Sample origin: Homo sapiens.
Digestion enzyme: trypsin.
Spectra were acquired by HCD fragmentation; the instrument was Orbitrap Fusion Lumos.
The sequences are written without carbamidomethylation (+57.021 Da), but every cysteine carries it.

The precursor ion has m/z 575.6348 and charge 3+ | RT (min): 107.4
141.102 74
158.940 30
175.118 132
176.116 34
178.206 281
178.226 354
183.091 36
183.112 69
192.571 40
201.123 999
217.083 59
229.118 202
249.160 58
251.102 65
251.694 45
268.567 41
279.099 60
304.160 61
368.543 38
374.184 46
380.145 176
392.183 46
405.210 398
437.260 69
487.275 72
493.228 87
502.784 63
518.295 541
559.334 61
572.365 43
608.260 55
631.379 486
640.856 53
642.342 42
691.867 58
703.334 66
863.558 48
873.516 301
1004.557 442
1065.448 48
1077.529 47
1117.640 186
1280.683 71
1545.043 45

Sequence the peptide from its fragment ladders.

With a charge of 3+, the precursor at m/z 575.6348 amounts to 1723.883 Da as a neutral molecule.

We read the y series from the C-terminus, starting from water plus a proton (19.018):
y1 175.118: +156.100 = R
y2 304.160: +129.042 = E
y3 405.210: +101.050 = T
y4 518.295: +113.085 = L/I
y5 631.379: +113.084 = L/I
y? 873.516: +242.137 = possibly E + L/I, or K + N (order not shown)
y? 1004.557: +131.041 = M
y? 1117.640: +113.083 = L/I
The gap from the last y ion to the whole peptide (MH+) is 607.25, which corresponds to a gap (residues unknown)

For the b series, read from the N-terminus and start from a proton (1.007):
b2 229.118: +228.111 = possibly D + L/I, or E + V, or M + P (order not shown)
b? 608.260: +379.142 = a gap (residues unknown)

Putting the steps together: [gap 228.111][gap 379.142]LM[gap 242.137]LLTER. This is not a full sequence. Leu and Ile weigh the same, so both are written L.

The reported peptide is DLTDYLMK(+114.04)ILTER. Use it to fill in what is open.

DL accounts for the 228.111 gap (calc. 228.111).
TDY accounts for the 379.142 gap (calc. 379.138).
K(+114.04) accounts for the 242.137 gap (calc. 242.138).
Calculated mass 1723.881 Da; observed 1723.883 Da.

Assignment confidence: firm
Fragment assignments: 175.12: y1, 304.16: y2, 405.21: y3, 518.30: y4, 631.38: y5, 873.52: y6, 437.26: y6²⁺, 1004.56: y7, 502.78: y7²⁺, 1117.64: y8, 559.33: y8²⁺, 1280.68: y9, 640.86: y9²⁺, 229.12: b2, 608.26: b5, 703.33: b6-H2O, 201.12: a2, 217.08: int(TD), 251.10: int(DY-CO), 279.10: int(DY), 374.18: int(MK(+114.04)), 380.15: int(TDY), 392.18: int(DYL), 493.23: int(LTDY)